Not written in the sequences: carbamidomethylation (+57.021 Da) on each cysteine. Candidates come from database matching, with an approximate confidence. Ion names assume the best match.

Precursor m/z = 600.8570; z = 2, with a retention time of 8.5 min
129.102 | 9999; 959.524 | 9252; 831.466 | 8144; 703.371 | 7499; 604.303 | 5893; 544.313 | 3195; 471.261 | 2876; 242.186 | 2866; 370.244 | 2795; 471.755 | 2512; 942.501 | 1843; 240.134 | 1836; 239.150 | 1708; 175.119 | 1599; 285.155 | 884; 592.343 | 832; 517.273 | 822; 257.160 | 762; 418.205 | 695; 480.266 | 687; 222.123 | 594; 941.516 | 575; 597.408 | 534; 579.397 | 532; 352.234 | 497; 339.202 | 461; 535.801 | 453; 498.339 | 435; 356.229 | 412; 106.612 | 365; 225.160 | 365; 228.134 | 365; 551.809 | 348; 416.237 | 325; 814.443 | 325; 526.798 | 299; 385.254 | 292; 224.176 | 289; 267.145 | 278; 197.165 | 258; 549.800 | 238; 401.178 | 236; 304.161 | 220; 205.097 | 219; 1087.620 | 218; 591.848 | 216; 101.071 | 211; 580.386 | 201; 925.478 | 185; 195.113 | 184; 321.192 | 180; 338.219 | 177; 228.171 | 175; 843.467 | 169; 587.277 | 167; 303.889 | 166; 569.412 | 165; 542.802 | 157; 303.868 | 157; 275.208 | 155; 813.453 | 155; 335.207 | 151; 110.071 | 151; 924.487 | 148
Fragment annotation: y1 +R (175.119), y2 +E (304.161), y3 +N (418.205), y4 +V (517.273), y5 +S (604.303), y6 +V (703.371), y7 +K (831.466), y7²⁺ (416.237), y8 +Q (959.524), y8²⁺ (480.266), y9 +K (1087.620), y9²⁺ (544.313), b2 +LK (242.186), b3 +Q (370.244), b4 +K (498.339), b5 +V (597.408), y3-NH3 (401.178), y5-NH3 (587.277), y7-H2O (813.453), y7-NH3 (814.443), y8-H2O (941.516), y8-NH3 (942.501), y8-H2O²⁺ (471.261), y8-NH3²⁺ (471.755), y9-NH3²⁺ (535.801), b2-H2O (224.176), b2-NH3 (225.160), b3-H2O (352.234), b5-H2O (579.397), b5-NH3 (580.386), a5 (569.412), parent-H2O²⁺ (591.848), parent-NH3²⁺ (592.343), int KV (228.171), int KQ (257.160), int QKV (356.229), int KQK (385.254), imm(Q) (101.071)
Match: LKQKVSVNER (99%)
Chemical formula: C51H93N17O16
Monoisotopic mass: 1199.6986 Da
Mass error: +0.7 ppm
Matched intensity: 75%
Cleavages seen: 9 of 9
Stretches of unproven order: none

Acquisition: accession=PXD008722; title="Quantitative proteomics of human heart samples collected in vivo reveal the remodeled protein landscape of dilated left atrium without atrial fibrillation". Biological source: Homo sapiens. Experimental condition: material: right atrium biopsy; clinical group: mitral valve regurgitation; fraction: 12. Digested with trypsin. Fragmentation was carried out by HCD, with Q Exactive as the instrument.